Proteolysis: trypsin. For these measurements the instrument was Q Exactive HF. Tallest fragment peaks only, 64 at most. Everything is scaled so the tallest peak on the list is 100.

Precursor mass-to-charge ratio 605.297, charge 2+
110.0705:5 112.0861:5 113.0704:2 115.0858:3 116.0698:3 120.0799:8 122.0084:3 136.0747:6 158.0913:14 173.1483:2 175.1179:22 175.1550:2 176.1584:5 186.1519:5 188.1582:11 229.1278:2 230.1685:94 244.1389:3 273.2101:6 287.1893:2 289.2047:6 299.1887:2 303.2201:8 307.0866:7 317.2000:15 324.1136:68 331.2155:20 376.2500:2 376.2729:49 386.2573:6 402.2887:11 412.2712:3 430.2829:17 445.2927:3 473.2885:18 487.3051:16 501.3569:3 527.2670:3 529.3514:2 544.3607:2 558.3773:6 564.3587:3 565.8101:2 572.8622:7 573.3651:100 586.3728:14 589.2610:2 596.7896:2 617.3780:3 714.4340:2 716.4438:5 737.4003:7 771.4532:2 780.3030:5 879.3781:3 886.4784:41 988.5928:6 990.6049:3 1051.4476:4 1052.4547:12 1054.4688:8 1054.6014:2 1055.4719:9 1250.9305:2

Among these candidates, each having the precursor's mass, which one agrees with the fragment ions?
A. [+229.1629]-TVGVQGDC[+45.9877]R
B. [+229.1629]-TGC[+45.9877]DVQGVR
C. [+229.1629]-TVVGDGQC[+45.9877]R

Option A. How many b and y ions does each candidate match? 11 for A, 3 for B and 9 for C.

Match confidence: 99%
What each peak is: 112.0861 R-NH3 immonium; 158.0913 y1-NH3; 175.1179 y1; 230.1685 whole tag; 303.2201 a1; 307.0866 y2-NH3; 324.1136 y2; 331.2155 b1; 402.2887 a2; 412.2712 b2-H2O; 430.2829 b2; 487.3051 b3; 558.3773 a4; 586.3728 b4; 714.4340 b5; 771.4532 b6; 780.3030 y7; 879.3781 y8; 886.4784 b7